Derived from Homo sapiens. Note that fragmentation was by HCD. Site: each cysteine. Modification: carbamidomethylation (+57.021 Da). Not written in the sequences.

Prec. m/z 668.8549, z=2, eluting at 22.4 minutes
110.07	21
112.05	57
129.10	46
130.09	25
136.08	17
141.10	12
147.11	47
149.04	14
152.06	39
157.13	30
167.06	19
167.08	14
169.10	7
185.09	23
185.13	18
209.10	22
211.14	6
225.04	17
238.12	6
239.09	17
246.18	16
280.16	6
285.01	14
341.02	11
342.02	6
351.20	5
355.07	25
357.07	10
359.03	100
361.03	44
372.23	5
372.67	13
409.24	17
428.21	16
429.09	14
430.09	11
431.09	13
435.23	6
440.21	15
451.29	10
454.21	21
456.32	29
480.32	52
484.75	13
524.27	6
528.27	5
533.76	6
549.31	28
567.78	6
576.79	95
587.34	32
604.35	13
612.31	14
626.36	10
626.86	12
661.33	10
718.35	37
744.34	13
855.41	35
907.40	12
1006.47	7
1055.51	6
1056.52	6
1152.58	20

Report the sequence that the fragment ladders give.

From precursor m/z 668.8549 and charge 2+, the neutral mass comes to 1335.695 Da.

The y-ion series, read from the C-terminus, with a start of 19.018 (water plus a proton):
y1 147.11: +128.09 = K
y2 246.18: +99.07 = V
y3 409.24: +163.06 = Y
y4 524.27: +115.03 = D
y5 661.33: +137.06 = H
y6 718.35: +57.02 = G
y7 855.41: +137.06 = H
y9 1055.51: +200.10 = possibly L/I + S, or T + V (order not shown)
y10 1152.58: +97.07 = P
From the last y ion up to MH+: 184.12 = possibly A + L/I (order not shown)

That gives [gap 184.12]P[gap 200.10]HGHDYVK; these steps do not settle the rest.

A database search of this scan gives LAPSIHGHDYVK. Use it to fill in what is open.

- LA: calculated 184.121, observed 184.12
- SI: calculated 200.116, observed 200.10
Its calculated mass is 1335.694 Da, and the precursor gives 1335.695.

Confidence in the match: 99%
Fragment ions: imm H 110.07 | y1-H2O 129.10 | y1-NH3 130.09 | imm Y 136.08 | y1 147.11 | a2 157.13 | b2 185.13 | y2 246.18 | b4-H2O 351.20 | y3 409.24 | y7²⁺ 428.21 | int(PSIH) 435.23 | y8²⁺ 484.75 | y4 524.27 | y9²⁺ 528.27 | y10-H2O²⁺ 567.78 | y10²⁺ 576.79 | y11²⁺ 612.31 | y5 661.33 | y6 718.35 | y7 855.41 | y9 1055.51 | y9 13C 1056.52 | y10 1152.58